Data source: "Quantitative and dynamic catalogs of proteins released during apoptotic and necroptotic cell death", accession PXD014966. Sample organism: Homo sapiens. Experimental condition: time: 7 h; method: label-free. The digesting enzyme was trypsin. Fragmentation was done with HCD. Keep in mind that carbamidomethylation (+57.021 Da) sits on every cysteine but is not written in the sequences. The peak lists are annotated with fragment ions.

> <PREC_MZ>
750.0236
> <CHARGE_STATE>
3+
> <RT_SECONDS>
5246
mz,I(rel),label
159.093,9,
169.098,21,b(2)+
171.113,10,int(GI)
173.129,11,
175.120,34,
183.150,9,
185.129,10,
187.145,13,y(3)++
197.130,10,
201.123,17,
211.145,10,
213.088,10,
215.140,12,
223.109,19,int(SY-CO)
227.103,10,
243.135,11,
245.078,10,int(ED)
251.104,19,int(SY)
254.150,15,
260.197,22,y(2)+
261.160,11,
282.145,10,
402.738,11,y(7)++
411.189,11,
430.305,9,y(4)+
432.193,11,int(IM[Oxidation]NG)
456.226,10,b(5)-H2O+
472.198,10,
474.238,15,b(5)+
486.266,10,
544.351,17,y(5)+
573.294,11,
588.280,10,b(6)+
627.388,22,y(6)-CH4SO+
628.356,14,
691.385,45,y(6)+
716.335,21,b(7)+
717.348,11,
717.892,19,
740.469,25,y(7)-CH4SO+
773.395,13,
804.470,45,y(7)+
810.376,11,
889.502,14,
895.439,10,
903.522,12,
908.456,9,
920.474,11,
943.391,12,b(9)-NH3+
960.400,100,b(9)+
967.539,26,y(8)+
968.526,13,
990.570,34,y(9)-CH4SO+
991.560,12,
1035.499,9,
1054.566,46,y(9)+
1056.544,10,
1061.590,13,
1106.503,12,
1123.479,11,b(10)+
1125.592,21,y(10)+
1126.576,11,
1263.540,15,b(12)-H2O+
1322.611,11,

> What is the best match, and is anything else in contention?
PAFGTNQEDYASYIM[Oxidation]NGIIK, probability 0.99

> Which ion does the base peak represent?
Peak at m/z 960.400, assigned b(9)+: the first 9 residues (PAFGTNQED), charge 1+.

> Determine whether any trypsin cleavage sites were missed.
Missed cleavages: none.

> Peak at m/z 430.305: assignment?
m/z 430.305 represents y(4)+, namely the last 4 residues (GIIK), charge 1+.